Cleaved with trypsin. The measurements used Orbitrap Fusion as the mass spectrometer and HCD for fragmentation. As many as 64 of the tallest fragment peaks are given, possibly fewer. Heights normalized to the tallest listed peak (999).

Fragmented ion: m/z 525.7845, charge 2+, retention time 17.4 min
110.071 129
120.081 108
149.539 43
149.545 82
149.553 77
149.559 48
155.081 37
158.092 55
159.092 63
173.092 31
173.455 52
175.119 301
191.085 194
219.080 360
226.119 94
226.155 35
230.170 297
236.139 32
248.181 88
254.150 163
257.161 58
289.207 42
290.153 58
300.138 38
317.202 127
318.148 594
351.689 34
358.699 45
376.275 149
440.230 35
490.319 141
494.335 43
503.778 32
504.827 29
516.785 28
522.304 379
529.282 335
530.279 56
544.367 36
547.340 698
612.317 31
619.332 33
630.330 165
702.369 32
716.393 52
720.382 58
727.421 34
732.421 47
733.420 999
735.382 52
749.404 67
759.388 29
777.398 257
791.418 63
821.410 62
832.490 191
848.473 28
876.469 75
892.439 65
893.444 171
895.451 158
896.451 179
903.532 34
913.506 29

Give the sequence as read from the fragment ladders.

The neutral mass is 1049.554 Da for the 2+ precursor at m/z 525.7845.

With water plus a proton (19.018) as the starting point, the y ladder from the C-terminus reads:
y1 376.275: +357.257 = K(+229.16)
y2 490.319: +114.044 = N
y3 547.340: +57.021 = G
y4 733.420: +186.080 = W
y5 832.490: +99.070 = V
y6 903.532: +71.042 = A
From the last y ion to the intact peptide (MH+): 147.03 = M(+15.99)

b ladder, read from the N-terminal end, beginning with a proton (1.007):
b2 219.080: +218.073 = a gap (could be A + M(+15.99), or M + S, in either order)
b3 318.148: +99.068 = V

M(ox)AVWGNK(tmt) is the matched peptide, and its calculated mass is 1049.553 Da.

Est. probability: 0.99
Peaks accounted for:
| m/z | ion |
|---|---|
| 155.081 | b2-CH4SO |
| 159.092 | Imm-W |
| 191.085 | a2 |
| 219.080 | b2 |
| 230.170 | intact tag |
| 254.150 | b3-CH4SO |
| 290.153 | a3 |
| 300.138 | b3-H2O |
| 318.148 | b3 |
| 358.699 | y4-NH3²⁺ |
| 376.275 | y1 |
| 440.230 | b4-CH4SO |
| 490.319 | y2 |
| 547.340 | y3 |
| 716.393 | y4-NH3 |
| 733.420 | y4 |
| 832.490 | y5 |
| 903.532 | y6 |